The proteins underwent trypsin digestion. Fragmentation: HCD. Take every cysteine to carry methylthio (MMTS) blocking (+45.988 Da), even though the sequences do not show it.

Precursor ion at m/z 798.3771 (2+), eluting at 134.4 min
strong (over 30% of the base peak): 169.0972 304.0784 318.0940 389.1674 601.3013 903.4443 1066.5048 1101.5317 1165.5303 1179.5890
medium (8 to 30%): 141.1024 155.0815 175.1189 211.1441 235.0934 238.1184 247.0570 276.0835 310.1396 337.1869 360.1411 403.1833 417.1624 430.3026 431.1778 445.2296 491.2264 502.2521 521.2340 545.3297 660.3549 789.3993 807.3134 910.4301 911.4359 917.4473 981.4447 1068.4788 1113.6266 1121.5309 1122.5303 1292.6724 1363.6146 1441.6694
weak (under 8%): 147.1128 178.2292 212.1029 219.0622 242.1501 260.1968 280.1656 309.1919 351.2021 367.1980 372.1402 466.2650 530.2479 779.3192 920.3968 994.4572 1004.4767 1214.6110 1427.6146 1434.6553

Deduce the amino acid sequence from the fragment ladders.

Precursor: m/z 798.3771; charge: 2+; neutral mass: 1594.740 Da.

y series, reading in from the C-terminus, initial value water plus a proton (19.018):
y1 147.1128: +128.0950 = K
y2 260.1968: +113.0840 = L/I
y4 430.3026: +170.1058 = tentatively A + V, or G + L/I, order unknown
y5 545.3297: +115.0271 = maybe D
y6 660.3549: +115.0252 = D
y7 789.3993: +129.0444 = E
y8 903.4443: +114.0450 = N
y9 1066.5048: +163.0605 = Y
y10 1179.5890: +113.0842 = L/I
y11 1292.6724: +113.0834 = L/I
y12 1441.6694: +148.9970 = C(+45.99)
From the final y ion to the whole peptide (MH+): 154.08 = tentatively G + P, order unknown

b series from the N-terminal end, starting value H+ (1.007):
b2 155.0815: +154.0742 = tentatively G + P, order unknown
b3 304.0784: +148.9969 = C(+45.99)
b4 417.1624: +113.0840 = L/I
b5 530.2479: +113.0855 = L/I

From these steps alone: [gap 154.0742]CLLYNED[gap 115.0271][gap 170.1058]LK. L = Leu or Ile.

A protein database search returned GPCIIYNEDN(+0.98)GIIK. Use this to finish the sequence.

GP accounts for the 154.0742 gap (calc. 154.074).
N(+0.98) accounts for the 115.0271 gap (calc. 115.027).
GI accounts for the 170.1058 gap (calc. 170.106).
The peptide's calculated mass is 1594.737 Da.

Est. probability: 0.99
Fragment annotation: y1 (147.11), b2 (155.08), y2 (260.20), a3 (276.08), b3 (304.08), int(PCI) (360.14), a4 (389.17), b4 (417.16), y4 (430.30), a5 (502.25), b5 (530.25), y5 (545.33), y6 (660.35), y7 (789.40), y8 (903.44), y9 (1066.50), y10 (1179.59), y11 (1292.67), y12 (1441.67)